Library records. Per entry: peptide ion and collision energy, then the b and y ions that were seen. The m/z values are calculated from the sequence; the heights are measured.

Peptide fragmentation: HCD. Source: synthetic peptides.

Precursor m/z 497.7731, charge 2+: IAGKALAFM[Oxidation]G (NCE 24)
185.13 = 0.77 = b2 / 223.07 = 0.89 = y2 / 242.15 = 0.03 = b3 / 370.14 = 0.34 = y3 / 370.24 = 0.08 = b4
386.74 = 0.26 = b8^2+ / 441.18 = 0.25 = y4 / 441.28 = 0.15 = b5 / 460.26 = 0.86 = b9^2+ / 554.26 = 0.05 = y5
554.37 = 0.38 = b6 / 625.30 = 0.03 = y6 / 625.40 = 0.32 = b7 / 753.40 = 0.02 = y7 / 772.47 = 1.00 = b8
810.42 = 0.99 = y8 / 881.45 = 0.71 = y9

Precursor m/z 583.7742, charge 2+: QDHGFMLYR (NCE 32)
175.12 = 0.30 = y1 / 244.09 = 0.03 = b2 / 338.18 = 0.11 = y2 / 381.15 = 0.03 = b3 / 438.17 = 0.02 = b4
451.27 = 0.13 = y3 / 462.23 = 0.75 = y7^2+ / 519.74 = 0.12 = y8^2+ / 582.31 = 0.25 = y4 / 716.28 = 0.02 = b6
729.38 = 0.28 = y5 / 786.40 = 1.00 = y6 / 829.37 = 0.02 = b7 / 923.46 = 0.32 = y7 / 1038.48 = 0.05 = y8

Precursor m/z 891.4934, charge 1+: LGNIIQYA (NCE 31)
171.11 = 0.03 = b2 / 253.12 = 0.06 = y2 / 285.16 = 1.00 = b3 / 381.18 = 0.03 = y3 / 398.24 = 0.68 = b4
511.32 = 0.12 = b5 / 639.38 = 0.08 = b6 / 802.45 = 0.04 = b7

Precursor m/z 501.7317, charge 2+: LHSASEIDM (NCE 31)
150.06 = 1.00 = y1 / 251.15 = 0.34 = b2 / 265.09 = 0.99 = y2 / 313.15 = 0.01 = b6^2+ / 338.18 = 0.15 = b3
378.17 = 0.02 = y3 / 409.22 = 0.12 = b4 / 496.25 = 0.10 = b5 / 625.29 = 0.81 = b6 / 738.38 = 0.31 = b7
853.41 = 0.38 = b8

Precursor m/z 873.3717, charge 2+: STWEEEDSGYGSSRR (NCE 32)
175.12 = 0.32 = y1 / 189.09 = 0.02 = b2 / 435.21 = 1.00 = y8^2+ / 492.73 = 0.15 = y9^2+ / 504.21 = 0.10 = b4
557.25 = 0.19 = y10^2+ / 621.77 = 0.30 = y11^2+ / 633.25 = 0.09 = b5 / 686.29 = 0.05 = y12^2+ / 762.29 = 0.03 = b6
779.33 = 0.20 = y13^2+ / 782.39 = 0.03 = y7 / 829.86 = 0.06 = y14^2+ / 869.42 = 0.53 = y8 / 877.32 = 0.12 = b7
984.45 = 0.09 = y9 / 1571.62 = 0.04 = b14

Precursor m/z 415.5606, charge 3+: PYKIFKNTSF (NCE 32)
166.09 = 1.00 = y1 / 251.65 = 0.02 = b4^2+ / 253.12 = 0.10 = y2 / 261.12 = 0.20 = b2 / 325.19 = 0.02 = b5^2+
372.19 = 0.03 = y6^2+ / 389.22 = 0.12 = b3 / 446.26 = 0.06 = b7^2+ / 502.30 = 0.10 = b4 / 596.30 = 0.07 = y5
649.37 = 0.05 = b5 / 743.37 = 0.05 = y6 / 856.46 = 0.03 = y7

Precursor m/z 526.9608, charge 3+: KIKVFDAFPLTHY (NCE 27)
182.08 = 0.01 = y1 / 242.19 = 0.03 = b2 / 315.67 = 0.58 = y5^2+ / 319.14 = 0.10 = y2 / 366.23 = 0.04 = b6^2+
370.28 = 0.01 = b3 / 389.20 = 0.10 = y6^2+ / 401.74 = 0.07 = b7^2+ / 420.19 = 0.12 = y3 / 469.35 = 0.02 = b4
475.28 = 0.10 = b8^2+ / 523.81 = 0.01 = b9^2+ / 533.27 = 0.08 = y4 / 616.42 = 0.03 = b5 / 630.32 = 1.00 = y5
669.35 = 0.02 = y11^2+ / 725.89 = 0.03 = y12^2+ / 731.45 = 0.04 = b6 / 777.39 = 0.07 = y6 / 802.48 = 0.23 = b7
848.43 = 0.02 = y7 / 949.55 = 0.15 = b8 / 963.46 = 0.02 = y8

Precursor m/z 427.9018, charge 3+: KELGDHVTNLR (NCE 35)
175.12 = 0.15 = y1 / 258.14 = 0.02 = b2 / 288.20 = 0.05 = y2 / 340.67 = 0.10 = b6^2+ / 370.21 = 0.24 = y6^2+
371.23 = 0.02 = b3 / 402.25 = 0.12 = y3 / 427.73 = 0.06 = y7^2+ / 456.24 = 0.19 = y8^2+ / 503.29 = 1.00 = y4
512.78 = 0.25 = y9^2+ / 543.28 = 0.12 = b5 / 577.30 = 0.12 = y10^2+ / 602.36 = 0.44 = y5 / 680.34 = 0.11 = b6
739.42 = 0.08 = y6 / 854.45 = 0.02 = y7 / 911.47 = 0.08 = y8

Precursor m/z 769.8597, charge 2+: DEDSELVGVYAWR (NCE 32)
175.12 = 0.11 = y1 / 245.08 = 0.23 = b2 / 360.10 = 0.16 = b3 / 361.20 = 0.07 = y2 / 432.24 = 0.09 = y3
447.14 = 0.08 = b4 / 576.18 = 0.08 = b5 / 595.30 = 0.32 = y4 / 689.26 = 0.06 = b6 / 694.37 = 0.11 = y5
751.39 = 1.00 = y6 / 845.35 = 0.02 = b8 / 850.46 = 0.65 = y7 / 963.54 = 0.38 = y8 / 1092.58 = 0.11 = y9
1179.62 = 0.12 = y10 / 1294.64 = 0.12 = y11